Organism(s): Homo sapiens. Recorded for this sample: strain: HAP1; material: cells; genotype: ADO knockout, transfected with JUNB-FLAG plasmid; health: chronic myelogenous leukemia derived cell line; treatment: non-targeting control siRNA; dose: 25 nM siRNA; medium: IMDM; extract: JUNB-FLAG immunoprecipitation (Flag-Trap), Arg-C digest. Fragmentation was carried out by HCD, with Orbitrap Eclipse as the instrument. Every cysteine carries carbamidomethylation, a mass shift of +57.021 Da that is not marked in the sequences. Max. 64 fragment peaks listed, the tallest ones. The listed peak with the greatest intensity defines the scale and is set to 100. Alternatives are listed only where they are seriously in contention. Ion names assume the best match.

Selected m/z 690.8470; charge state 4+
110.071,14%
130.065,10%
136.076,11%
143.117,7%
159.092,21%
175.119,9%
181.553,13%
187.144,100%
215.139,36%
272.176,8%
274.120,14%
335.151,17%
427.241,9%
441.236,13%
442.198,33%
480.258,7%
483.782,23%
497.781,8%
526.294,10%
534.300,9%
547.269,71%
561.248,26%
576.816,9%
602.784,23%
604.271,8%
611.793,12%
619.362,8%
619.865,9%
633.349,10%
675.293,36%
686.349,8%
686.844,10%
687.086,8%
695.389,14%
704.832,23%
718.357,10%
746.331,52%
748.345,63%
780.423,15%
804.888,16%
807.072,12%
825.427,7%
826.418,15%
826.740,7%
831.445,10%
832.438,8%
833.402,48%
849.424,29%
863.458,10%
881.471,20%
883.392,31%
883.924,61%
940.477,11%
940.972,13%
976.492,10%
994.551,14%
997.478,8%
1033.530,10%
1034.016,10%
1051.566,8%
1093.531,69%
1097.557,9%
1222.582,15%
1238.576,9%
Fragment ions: [(110.071, "immonium H"), (159.092, "immonium W"), (175.119, "y1"), (187.144, "a2"), (215.139, "b2"), (274.120, "internal-SW"), (335.151, "y2"), (441.236, "b8++"), (442.198, "y7++"), (480.258, "b5"), (497.781, "b9++"), (547.269, "y9++"), (561.248, "y4"), (576.816, "b11++"), (602.784, "y10-H2O++"), (611.793, "y10++"), (675.293, "y5"), (686.349, "prec-H2O++++"), (695.389, "b7"), (704.832, "y11++"), (746.331, "y6"), (748.345, "y12++"), (804.888, "y13++"), (825.427, "b15-H2O++"), (833.402, "y14++"), (849.424, "y22+++"), (863.458, "b8-H2O"), (881.471, "b8"), (883.392, "y7"), (883.924, "y15++"), (940.477, "y16++"), (940.972, "y16++ M+1"), (994.551, "b9"), (1093.531, "y9"), (1097.557, "y18++"), (1222.582, "y10")]
Putative IDs:
1. TLAGHSKWITGLSWEPLHANPECR [secure]
Modifications: only the fixed ones; Theoretical neutral mass: 2759.3602 Da; Error: -0.5 ppm; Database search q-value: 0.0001; From protein: Notchless protein homolog 1 (NLE1, Q9NVX2); Observed mass: 2759.359 Da; Order taken from the database: T1-L2, A3-H5, P16-L17, P21-E22